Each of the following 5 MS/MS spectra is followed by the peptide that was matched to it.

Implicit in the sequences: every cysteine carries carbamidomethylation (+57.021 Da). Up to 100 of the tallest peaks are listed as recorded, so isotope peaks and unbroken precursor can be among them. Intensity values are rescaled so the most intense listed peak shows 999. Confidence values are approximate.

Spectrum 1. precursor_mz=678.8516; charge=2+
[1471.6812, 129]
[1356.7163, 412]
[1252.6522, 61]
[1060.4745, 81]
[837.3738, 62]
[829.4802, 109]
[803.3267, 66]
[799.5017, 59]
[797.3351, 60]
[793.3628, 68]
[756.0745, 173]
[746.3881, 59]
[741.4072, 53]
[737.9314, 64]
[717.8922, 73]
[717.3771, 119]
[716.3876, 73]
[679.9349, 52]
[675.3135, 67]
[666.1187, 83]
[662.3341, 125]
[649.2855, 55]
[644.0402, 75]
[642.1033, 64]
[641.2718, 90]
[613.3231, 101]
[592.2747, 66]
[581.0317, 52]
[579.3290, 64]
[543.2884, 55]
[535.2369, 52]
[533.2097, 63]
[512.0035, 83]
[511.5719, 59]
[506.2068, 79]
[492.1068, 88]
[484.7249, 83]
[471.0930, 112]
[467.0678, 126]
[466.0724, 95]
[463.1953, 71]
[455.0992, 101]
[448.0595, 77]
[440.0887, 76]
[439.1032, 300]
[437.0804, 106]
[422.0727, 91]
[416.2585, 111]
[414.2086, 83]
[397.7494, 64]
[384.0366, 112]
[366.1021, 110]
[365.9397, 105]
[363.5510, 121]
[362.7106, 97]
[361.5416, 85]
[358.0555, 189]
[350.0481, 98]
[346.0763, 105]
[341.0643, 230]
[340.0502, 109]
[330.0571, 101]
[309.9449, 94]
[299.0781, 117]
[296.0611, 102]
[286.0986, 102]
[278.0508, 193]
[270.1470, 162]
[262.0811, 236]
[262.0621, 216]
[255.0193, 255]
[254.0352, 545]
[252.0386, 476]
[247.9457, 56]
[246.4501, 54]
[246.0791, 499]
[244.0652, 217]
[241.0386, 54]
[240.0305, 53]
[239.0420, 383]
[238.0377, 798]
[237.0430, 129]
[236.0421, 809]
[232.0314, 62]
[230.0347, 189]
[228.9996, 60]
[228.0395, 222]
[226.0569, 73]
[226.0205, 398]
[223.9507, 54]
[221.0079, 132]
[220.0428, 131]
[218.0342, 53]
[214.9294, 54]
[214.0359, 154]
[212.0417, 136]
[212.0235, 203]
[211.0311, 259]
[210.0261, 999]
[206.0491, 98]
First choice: NLDGQIHYLQR
Confidence: 90%
Bonds covered: 4 of 10 | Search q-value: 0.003 | Source protein: Galactose-1-phosphate uridylyltransferase (GAL7, P08431) | Protein's organism: Saccharomyces cerevisiae | Precursor neutral mass: 1355.689 Da | Order not fixed by the main ion series: N1-Q5, L9-R11
Peak labels: {"416.2585": "y3", "579.3290": "y4", "613.3231": "y10-NH3++", "716.3876": "y5", "829.4802": "y6"}

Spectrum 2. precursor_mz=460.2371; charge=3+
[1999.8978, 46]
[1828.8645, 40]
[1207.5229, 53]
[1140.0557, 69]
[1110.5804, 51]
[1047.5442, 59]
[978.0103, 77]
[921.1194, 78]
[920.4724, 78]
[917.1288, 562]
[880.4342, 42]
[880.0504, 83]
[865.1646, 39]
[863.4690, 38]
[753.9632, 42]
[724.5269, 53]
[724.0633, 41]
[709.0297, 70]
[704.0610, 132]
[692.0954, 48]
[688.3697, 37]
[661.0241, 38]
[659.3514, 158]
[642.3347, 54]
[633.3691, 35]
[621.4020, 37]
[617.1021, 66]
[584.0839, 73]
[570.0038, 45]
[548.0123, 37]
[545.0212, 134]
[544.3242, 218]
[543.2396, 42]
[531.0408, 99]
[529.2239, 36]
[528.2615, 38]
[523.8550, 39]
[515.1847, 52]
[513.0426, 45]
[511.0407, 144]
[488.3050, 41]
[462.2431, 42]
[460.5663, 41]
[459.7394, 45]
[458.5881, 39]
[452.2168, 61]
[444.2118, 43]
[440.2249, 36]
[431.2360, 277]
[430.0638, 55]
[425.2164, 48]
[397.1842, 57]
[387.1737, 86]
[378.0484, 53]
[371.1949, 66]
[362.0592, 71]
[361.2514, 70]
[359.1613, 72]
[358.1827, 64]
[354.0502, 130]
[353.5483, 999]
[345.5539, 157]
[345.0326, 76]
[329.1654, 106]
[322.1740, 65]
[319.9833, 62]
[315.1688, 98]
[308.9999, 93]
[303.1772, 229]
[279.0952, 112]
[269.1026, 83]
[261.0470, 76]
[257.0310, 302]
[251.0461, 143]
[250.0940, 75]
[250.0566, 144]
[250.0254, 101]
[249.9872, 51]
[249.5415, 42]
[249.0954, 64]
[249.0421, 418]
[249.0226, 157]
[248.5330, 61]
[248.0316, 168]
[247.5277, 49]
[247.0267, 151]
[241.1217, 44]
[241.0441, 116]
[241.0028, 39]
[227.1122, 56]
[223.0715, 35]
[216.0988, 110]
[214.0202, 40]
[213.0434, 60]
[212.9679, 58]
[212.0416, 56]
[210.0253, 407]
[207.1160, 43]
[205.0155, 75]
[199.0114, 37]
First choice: SQVLEYDLQQR
Confidence: 90%
Bonds covered: 6 of 10 | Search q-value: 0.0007 | Source protein: Inositol-3-phosphate synthase (INO1, P11986) | Protein's organism: Saccharomyces cerevisiae | Precursor neutral mass: 1377.689 Da | Order not fixed by the main ion series: S1-Q2, L4-Y6, Q10-R11
Peak labels: {"216.0988": "b2", "303.1772": "y2", "315.1688": "b3", "431.2360": "y3", "544.3242": "y4", "659.3514": "y5"}

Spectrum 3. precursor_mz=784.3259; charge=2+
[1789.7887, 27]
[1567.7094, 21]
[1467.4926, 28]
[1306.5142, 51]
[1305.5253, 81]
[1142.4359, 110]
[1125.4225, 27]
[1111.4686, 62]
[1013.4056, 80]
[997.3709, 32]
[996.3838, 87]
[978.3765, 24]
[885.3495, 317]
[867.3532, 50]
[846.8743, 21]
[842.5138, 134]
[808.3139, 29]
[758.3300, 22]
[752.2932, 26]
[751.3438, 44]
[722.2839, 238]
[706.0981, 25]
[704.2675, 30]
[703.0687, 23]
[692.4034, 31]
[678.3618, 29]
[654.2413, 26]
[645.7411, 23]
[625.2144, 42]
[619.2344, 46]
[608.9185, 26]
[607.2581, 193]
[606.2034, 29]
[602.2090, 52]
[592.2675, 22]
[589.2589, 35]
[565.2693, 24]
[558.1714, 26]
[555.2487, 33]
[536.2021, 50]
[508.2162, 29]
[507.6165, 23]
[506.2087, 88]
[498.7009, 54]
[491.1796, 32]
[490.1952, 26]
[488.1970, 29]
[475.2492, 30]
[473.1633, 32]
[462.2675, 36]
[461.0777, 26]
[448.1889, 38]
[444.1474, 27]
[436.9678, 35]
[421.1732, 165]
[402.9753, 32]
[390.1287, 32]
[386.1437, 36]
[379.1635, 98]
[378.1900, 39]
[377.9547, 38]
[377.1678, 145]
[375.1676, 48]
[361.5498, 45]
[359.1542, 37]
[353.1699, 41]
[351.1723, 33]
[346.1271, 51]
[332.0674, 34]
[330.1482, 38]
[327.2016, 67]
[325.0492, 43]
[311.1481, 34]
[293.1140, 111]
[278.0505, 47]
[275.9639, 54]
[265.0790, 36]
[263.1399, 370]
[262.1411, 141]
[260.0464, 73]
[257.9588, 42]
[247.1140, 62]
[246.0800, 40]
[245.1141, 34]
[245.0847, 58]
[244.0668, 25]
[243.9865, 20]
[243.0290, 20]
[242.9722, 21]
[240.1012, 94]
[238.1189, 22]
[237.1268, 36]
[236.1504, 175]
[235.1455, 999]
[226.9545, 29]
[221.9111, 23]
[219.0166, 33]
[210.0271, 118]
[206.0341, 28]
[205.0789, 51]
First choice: YVYEQYDTEDDK
Confidence: 99%
Bonds covered: 9 of 11 | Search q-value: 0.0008 | Source protein: Putative uncharacterized protein YOR203W (YOR203W, Q08621) | Protein's organism: Saccharomyces cerevisiae | Precursor neutral mass: 1566.637 Da | Order not fixed by the main ion series: Y1-V2, D11-K12
Peak labels: {"235.1455": "a2", "236.1504": "a2 isotope", "245.1141": "y2-NH3", "262.1411": "y2", "263.1399": "b2", "293.1140": "int. YE", "346.1271": "int. DTE", "359.1542": "y3-H2O", "377.1678": "y3", "421.1732": "int. YEQ", "488.1970": "y4-H2O", "498.7009": "y8-NH3++", "506.2087": "y4", "536.2021": "int. EQYD", "555.2487": "b4", "607.2581": "y5", "704.2675": "y6-H2O", "722.2839": "y6", "867.3532": "y7-H2O", "885.3495": "y7", "996.3838": "y8-NH3", "1013.4056": "y8", "1125.4225": "y9-NH3", "1142.4359": "y9", "1305.5253": "y10"}

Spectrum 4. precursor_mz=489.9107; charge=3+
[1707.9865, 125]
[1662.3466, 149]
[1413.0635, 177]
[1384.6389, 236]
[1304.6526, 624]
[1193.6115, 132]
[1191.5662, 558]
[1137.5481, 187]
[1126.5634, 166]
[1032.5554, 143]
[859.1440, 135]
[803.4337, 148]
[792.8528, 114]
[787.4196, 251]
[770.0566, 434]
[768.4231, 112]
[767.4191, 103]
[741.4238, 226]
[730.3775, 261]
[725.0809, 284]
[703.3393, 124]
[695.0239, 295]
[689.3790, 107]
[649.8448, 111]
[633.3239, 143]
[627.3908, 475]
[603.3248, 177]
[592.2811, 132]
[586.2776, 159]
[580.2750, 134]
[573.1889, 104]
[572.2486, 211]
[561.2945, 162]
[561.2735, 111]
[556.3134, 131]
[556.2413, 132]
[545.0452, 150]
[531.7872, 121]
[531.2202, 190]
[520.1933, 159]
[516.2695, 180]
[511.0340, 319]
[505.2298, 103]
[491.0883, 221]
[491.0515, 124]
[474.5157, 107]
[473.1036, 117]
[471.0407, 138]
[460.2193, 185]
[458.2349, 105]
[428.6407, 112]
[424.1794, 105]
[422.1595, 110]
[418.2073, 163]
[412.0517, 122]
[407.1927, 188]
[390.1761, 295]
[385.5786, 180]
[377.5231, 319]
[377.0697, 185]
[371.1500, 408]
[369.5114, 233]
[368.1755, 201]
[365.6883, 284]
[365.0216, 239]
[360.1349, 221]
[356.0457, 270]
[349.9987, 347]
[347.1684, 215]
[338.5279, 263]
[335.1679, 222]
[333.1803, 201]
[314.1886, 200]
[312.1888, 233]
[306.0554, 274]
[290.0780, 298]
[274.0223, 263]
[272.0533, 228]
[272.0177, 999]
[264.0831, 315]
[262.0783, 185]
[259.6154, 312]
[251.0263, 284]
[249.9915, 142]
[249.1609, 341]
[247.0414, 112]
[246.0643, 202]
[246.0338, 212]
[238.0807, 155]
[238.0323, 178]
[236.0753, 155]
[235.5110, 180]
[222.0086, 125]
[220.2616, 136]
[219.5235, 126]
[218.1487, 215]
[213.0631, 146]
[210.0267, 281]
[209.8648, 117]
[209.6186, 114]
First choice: YLCEVNKVEDAK
Confidence: 90%
Bonds covered: 8 of 11 | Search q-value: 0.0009 | Source protein: Galactose transporter (GAL2, P13181) | Protein's organism: Saccharomyces cerevisiae | Precursor neutral mass: 1466.710 Da | Order not fixed by the main ion series: E4-V5, V8-E9, A11-K12
Peak labels: {"218.1487": "y2", "249.1609": "a2", "333.1803": "y3", "516.2695": "y9++", "561.2945": "y5", "689.3790": "y6", "803.4337": "y7", "1191.5662": "y10", "1304.6526": "y11"}

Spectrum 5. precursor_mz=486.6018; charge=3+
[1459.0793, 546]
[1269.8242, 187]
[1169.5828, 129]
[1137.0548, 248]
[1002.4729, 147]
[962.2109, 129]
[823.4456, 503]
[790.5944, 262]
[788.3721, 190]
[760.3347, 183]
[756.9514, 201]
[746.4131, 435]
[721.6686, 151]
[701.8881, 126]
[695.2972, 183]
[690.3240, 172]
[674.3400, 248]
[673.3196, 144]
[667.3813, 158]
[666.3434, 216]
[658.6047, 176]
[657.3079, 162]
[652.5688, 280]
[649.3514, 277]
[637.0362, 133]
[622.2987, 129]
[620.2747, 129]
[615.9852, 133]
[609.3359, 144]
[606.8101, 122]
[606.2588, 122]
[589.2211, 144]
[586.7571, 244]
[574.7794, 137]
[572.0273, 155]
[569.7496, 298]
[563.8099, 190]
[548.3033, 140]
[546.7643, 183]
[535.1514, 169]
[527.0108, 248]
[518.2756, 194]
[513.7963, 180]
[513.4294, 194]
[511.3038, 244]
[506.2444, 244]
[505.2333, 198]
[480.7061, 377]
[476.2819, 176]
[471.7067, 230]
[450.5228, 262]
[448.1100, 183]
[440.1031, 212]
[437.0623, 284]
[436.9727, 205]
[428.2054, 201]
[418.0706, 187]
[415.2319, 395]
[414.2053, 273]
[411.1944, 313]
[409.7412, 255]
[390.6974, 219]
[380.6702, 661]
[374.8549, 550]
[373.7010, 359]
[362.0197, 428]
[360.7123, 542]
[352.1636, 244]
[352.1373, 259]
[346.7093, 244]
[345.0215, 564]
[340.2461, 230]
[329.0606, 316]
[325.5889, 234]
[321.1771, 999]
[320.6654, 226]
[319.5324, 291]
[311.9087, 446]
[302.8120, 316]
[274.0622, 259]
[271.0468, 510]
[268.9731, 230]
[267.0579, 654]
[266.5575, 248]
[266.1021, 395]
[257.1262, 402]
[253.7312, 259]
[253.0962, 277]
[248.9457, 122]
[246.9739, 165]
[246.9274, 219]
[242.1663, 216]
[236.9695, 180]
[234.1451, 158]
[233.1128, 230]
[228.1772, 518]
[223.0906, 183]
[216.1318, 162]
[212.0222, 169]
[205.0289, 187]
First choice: TAKPISNPTNLSSK
Confidence: 90%
Bonds covered: 4 of 13 | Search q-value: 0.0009 | Source protein: SAGA complex/transcription factor TFIID complex subunit TAF5 (TAF5, P38129) | Protein's organism: Saccharomyces cerevisiae | Precursor neutral mass: 1456.784 Da | Order not fixed by the main ion series: T1-P8, N10-L11, S13-K14
Peak labels: {"216.1318": "y2-H2O", "234.1451": "y2", "321.1771": "y3", "548.3033": "y5", "649.3514": "y6"}

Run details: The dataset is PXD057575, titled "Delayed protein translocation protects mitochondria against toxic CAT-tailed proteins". The specimen is from Saccharomyces cerevisiae. Digestion of the proteins employed trypsin. The spectra were recorded on impact II. Charge deconvolution was applied to those fragments whose charge was readable.